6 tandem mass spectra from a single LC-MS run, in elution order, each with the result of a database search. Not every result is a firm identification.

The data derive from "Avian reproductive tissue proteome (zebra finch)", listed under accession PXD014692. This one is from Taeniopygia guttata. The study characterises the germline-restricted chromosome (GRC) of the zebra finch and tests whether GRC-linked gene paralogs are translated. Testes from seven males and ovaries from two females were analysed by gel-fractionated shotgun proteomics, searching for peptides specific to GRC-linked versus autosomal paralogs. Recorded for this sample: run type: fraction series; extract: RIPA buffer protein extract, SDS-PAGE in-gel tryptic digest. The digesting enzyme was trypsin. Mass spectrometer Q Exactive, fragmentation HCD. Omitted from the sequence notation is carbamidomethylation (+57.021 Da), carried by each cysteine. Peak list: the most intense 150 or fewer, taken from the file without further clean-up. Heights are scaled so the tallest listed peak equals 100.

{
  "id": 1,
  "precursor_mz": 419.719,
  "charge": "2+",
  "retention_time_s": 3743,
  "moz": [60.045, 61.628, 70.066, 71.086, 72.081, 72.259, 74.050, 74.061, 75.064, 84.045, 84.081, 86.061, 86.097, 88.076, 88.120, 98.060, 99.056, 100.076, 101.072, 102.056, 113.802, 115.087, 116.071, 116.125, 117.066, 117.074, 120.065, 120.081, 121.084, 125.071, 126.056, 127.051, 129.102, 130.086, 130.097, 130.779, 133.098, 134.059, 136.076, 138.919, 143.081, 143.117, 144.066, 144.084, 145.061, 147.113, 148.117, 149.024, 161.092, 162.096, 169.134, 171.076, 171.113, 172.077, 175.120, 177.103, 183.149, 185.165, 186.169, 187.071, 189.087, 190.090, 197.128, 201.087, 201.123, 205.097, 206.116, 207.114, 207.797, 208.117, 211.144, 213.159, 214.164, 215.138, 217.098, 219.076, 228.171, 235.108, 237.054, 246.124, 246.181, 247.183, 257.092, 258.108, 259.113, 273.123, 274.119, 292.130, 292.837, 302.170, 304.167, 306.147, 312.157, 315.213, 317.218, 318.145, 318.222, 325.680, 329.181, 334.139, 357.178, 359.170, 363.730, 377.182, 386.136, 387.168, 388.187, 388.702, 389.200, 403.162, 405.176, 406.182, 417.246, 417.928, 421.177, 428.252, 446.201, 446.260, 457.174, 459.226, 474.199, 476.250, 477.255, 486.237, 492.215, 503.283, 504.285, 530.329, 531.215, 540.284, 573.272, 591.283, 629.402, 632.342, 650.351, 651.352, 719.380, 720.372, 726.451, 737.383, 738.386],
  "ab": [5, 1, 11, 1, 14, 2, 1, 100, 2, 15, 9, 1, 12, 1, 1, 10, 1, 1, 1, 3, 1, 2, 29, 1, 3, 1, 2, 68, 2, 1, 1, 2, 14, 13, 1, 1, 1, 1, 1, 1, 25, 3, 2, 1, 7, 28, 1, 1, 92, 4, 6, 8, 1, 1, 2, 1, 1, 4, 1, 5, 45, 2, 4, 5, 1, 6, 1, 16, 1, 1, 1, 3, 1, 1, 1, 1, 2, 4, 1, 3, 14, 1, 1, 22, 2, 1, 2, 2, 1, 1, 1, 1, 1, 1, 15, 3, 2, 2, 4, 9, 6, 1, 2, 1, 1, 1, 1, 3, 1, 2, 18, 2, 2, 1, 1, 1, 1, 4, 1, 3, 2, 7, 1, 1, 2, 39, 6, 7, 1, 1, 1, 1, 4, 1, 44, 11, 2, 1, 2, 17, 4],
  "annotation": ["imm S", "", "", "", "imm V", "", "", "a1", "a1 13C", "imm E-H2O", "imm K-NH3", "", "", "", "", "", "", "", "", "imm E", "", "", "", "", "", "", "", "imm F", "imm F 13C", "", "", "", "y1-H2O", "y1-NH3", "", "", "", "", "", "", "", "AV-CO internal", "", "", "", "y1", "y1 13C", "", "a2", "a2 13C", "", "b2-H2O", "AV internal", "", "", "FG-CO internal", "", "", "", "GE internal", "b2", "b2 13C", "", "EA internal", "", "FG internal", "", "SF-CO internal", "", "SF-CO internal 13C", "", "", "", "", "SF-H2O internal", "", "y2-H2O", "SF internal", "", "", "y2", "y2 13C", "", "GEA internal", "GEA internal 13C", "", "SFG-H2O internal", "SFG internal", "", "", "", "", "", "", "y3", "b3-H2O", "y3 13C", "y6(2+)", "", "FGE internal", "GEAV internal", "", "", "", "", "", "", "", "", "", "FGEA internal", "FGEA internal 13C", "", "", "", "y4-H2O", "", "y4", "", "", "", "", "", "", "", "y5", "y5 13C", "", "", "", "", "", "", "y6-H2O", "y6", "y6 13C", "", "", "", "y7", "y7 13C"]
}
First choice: TSFGEAVK
How sure: 99%
Modified residues: none
Calculated mass: 837.4232 Da
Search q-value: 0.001
Observed mass: 837.423 Da

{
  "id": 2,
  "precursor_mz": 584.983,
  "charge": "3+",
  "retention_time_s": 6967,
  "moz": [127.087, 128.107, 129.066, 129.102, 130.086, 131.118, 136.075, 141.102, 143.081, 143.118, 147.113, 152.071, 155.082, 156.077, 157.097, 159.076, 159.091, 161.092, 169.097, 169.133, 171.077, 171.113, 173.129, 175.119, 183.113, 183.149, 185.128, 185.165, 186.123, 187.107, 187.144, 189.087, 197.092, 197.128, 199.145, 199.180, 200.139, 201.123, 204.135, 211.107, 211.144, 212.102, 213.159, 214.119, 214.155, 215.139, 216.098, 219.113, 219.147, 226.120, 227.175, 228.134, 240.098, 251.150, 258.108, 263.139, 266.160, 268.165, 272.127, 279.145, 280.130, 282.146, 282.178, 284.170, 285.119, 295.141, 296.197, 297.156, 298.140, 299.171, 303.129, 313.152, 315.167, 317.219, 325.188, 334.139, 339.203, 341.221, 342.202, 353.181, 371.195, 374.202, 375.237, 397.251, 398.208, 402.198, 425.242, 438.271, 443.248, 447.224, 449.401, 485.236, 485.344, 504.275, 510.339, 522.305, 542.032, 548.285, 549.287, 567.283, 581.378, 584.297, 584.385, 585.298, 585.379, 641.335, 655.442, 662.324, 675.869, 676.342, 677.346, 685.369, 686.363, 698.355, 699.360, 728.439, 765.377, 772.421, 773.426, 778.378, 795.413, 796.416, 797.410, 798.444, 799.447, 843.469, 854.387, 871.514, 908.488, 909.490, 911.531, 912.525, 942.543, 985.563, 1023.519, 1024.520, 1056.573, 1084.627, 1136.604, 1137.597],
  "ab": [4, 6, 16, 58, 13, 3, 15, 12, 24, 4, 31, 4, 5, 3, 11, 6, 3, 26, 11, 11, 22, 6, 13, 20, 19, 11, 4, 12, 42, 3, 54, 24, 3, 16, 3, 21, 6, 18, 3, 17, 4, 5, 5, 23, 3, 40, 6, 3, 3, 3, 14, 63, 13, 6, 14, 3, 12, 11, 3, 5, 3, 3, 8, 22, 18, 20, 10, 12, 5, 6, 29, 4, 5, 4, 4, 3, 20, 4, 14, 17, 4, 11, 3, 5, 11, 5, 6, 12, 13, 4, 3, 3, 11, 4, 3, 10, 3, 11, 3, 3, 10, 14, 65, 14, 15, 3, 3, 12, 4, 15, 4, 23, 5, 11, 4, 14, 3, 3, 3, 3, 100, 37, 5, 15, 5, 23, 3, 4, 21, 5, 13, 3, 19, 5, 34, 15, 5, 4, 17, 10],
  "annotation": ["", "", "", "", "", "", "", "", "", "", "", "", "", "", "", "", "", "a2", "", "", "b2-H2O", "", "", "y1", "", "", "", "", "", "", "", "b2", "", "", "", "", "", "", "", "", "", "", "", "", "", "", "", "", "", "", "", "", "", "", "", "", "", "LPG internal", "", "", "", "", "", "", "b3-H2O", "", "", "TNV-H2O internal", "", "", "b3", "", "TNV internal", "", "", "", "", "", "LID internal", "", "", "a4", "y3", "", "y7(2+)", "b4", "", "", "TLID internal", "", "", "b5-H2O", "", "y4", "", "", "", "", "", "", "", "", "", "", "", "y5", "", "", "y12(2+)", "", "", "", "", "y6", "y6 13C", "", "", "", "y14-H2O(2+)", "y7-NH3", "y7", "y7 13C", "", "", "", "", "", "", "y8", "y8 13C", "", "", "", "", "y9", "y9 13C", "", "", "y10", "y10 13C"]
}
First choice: STNVTLIDLPGHESLR as its M+1 isotope
How sure: 99%
Modified residues: none
Calculated mass: 1750.9214 Da
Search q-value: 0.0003
From protein: Signal recognition particle receptor subunit beta (SRPRB, H0Z8B1)
Observed mass: 1751.927 Da (M+1 peak)

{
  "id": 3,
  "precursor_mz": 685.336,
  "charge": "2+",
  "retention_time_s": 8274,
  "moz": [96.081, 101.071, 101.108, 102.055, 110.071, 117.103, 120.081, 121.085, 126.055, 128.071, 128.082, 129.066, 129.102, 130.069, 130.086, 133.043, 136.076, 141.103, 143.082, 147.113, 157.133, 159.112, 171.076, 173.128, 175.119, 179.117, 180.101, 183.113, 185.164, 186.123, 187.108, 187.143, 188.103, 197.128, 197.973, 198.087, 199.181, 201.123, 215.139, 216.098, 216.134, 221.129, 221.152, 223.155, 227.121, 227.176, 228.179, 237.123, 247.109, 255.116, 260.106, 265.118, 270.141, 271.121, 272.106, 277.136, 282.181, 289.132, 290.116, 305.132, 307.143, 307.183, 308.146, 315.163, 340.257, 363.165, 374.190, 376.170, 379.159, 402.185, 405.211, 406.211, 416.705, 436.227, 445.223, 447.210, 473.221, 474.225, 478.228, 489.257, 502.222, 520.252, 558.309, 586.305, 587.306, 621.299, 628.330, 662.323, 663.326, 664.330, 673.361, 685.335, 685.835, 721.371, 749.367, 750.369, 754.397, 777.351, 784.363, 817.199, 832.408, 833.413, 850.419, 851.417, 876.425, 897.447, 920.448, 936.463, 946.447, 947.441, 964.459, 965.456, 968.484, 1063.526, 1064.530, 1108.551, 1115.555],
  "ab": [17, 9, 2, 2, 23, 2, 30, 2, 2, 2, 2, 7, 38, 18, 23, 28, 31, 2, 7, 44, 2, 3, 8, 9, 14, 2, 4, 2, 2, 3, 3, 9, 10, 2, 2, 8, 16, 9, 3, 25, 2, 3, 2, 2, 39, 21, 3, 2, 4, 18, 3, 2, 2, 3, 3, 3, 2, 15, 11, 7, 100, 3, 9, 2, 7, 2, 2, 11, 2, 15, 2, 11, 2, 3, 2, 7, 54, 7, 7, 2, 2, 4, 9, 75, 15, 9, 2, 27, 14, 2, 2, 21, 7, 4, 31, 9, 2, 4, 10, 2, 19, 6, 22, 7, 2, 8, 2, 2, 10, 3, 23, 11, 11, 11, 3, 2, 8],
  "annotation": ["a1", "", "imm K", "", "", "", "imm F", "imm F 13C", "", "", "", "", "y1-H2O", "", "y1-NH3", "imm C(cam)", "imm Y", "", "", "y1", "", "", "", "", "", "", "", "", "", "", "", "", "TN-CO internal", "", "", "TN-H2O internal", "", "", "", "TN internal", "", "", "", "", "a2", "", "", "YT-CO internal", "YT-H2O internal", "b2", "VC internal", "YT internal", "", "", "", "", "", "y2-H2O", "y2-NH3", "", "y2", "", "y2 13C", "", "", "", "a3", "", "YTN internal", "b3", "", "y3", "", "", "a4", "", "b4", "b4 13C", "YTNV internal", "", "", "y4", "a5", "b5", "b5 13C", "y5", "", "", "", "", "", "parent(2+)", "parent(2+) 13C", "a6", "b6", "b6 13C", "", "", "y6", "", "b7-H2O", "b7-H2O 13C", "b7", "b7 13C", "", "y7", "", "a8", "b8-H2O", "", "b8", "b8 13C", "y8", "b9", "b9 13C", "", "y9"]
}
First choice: (+26.02)-PMFAIYTNVCK
How sure: 90%
Modified residues: an acetaldehyde adduct on the N-terminus
Calculated mass: 1368.6570 Da
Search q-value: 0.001
Observed mass: 1368.657 Da

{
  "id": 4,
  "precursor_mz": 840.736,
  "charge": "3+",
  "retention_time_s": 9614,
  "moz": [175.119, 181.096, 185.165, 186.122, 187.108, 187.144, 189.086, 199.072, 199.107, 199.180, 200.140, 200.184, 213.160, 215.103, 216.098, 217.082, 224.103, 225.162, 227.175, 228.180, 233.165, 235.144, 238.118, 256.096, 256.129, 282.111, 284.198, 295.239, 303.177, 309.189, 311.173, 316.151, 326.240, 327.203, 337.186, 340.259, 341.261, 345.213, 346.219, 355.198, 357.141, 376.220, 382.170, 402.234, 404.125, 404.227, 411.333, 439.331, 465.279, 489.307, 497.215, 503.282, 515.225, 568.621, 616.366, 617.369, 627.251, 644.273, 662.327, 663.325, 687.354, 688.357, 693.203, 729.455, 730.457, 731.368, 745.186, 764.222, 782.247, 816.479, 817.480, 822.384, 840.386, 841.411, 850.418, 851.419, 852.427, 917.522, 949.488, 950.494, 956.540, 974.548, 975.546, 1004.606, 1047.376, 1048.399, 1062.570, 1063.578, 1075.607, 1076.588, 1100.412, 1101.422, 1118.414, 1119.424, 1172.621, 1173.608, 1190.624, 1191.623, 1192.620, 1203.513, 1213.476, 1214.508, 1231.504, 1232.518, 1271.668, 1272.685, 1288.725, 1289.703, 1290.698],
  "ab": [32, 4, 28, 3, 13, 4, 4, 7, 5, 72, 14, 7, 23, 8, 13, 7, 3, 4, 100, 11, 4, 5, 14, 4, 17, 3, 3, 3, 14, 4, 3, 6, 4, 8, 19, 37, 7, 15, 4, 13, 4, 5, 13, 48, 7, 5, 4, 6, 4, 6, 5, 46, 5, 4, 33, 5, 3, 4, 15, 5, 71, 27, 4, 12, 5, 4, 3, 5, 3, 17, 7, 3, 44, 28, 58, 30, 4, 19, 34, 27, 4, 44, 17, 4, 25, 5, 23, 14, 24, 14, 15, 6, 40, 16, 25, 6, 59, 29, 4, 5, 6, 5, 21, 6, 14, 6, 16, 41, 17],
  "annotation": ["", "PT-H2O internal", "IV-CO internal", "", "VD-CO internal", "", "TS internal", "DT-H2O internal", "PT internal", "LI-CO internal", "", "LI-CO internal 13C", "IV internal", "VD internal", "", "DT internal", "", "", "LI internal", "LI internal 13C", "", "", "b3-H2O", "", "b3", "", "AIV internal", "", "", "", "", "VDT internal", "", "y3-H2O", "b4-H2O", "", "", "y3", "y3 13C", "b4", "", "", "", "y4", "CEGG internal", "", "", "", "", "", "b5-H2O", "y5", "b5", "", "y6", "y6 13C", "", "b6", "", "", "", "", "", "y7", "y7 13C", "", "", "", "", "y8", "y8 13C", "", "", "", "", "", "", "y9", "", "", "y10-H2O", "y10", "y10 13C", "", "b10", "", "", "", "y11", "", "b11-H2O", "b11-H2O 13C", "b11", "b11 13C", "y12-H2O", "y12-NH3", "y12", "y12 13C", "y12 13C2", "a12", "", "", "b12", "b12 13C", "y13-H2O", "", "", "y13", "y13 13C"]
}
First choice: GPTVCEGGCEAIVDTGTSLITGPTK
How sure: 99%
Modified residues: only the fixed ones
Calculated mass: 2519.1884 Da
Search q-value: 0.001
From protein: Cathepsin D (CTSD, A0A674HIU5)
Observed mass: 2519.186 Da

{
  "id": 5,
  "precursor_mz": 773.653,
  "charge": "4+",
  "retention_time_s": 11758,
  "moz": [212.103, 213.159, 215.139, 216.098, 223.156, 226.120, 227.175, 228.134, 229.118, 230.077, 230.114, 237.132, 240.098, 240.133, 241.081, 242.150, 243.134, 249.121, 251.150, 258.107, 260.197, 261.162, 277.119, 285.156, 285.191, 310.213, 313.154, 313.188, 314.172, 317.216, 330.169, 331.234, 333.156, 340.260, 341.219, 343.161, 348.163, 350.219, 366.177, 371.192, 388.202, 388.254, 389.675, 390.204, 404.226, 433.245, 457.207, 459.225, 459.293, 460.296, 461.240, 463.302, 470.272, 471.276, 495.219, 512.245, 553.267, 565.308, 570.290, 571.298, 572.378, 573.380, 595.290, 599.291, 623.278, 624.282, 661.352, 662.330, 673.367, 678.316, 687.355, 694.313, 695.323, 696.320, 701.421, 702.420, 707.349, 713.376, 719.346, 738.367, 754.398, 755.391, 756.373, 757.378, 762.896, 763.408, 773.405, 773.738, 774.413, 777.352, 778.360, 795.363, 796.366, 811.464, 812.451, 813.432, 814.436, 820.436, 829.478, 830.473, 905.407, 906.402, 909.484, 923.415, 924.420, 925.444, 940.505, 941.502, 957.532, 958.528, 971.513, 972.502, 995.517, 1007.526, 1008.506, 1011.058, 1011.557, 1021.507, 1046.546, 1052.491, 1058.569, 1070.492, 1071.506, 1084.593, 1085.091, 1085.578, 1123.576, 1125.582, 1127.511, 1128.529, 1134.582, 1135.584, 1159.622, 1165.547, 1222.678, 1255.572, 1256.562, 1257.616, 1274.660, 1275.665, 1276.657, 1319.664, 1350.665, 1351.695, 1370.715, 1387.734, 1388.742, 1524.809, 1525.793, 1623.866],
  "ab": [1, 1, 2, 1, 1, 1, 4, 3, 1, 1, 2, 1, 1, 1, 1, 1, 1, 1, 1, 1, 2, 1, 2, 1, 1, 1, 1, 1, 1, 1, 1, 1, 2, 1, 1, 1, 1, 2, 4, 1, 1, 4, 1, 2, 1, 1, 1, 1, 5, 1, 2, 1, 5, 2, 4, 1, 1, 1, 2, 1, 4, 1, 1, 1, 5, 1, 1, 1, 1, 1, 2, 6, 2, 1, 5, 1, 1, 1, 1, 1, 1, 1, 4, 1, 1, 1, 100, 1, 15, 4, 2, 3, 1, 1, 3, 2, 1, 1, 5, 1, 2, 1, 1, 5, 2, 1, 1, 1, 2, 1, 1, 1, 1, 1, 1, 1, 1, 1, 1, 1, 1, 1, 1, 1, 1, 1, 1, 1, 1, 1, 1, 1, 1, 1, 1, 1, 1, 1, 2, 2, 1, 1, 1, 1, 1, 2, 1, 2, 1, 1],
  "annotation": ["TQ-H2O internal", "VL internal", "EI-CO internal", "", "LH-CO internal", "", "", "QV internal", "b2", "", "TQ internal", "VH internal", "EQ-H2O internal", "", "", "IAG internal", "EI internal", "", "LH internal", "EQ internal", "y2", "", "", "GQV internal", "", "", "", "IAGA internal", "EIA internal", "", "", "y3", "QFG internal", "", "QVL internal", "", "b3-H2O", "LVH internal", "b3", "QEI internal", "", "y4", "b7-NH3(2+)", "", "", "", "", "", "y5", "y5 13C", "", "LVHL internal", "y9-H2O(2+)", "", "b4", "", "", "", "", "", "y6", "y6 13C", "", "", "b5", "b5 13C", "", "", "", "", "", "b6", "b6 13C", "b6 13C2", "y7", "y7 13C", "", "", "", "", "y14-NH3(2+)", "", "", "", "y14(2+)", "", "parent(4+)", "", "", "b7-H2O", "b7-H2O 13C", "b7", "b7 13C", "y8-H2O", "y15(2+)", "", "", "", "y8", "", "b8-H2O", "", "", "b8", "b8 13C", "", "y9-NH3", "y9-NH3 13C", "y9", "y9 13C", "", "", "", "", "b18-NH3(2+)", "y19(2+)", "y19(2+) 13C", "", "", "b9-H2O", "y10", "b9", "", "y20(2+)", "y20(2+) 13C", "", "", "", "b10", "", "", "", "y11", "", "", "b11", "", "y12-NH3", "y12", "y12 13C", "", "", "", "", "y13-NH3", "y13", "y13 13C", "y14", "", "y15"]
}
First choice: DLHEQATQFGQVLVHLDTTQQEIAGALK as its M+1 isotope
How sure: 99%
Modified residues: none
Calculated mass: 3089.5782 Da
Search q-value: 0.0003
From protein: Dynactin subunit 2 (DCTN2, H0ZY45)
Observed mass: 3090.583 Da (M+1 peak)

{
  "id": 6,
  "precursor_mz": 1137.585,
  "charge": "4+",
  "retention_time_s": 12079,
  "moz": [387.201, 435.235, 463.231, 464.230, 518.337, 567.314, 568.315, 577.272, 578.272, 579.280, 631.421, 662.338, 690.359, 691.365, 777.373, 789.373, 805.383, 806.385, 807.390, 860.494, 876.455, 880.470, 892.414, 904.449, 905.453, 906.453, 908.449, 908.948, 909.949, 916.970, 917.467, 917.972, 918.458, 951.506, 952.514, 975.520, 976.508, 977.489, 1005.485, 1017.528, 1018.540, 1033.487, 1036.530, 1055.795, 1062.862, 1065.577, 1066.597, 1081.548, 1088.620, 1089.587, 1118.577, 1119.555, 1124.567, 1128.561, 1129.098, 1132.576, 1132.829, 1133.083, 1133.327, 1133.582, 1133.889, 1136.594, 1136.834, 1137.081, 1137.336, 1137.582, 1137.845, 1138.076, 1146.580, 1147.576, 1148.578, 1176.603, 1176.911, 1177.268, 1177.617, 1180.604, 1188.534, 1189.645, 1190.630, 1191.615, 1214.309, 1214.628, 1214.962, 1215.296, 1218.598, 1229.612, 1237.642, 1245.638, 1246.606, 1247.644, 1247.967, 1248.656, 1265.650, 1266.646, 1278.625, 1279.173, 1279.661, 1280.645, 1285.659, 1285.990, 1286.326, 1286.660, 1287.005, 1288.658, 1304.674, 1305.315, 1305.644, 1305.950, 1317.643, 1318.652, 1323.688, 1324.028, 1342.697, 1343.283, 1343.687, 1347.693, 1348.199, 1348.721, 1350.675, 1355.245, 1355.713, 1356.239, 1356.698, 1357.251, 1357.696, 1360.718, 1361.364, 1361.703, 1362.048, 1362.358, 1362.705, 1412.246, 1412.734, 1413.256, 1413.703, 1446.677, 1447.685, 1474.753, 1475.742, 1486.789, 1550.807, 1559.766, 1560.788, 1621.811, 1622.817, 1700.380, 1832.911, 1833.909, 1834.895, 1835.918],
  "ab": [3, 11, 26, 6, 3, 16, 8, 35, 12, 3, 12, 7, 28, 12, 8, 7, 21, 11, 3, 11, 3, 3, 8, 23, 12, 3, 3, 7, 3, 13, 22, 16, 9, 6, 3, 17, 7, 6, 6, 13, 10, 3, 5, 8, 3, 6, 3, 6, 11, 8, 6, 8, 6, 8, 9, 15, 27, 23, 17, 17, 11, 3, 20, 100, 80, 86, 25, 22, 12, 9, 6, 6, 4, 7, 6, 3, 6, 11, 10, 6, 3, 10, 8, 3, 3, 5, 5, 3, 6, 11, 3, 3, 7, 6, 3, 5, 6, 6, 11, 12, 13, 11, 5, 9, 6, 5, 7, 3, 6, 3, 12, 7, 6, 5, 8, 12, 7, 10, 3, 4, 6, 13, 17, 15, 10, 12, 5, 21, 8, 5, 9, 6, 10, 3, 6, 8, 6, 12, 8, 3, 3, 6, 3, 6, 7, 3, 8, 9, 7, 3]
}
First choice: unidentified
Observed mass: 4546.311 Da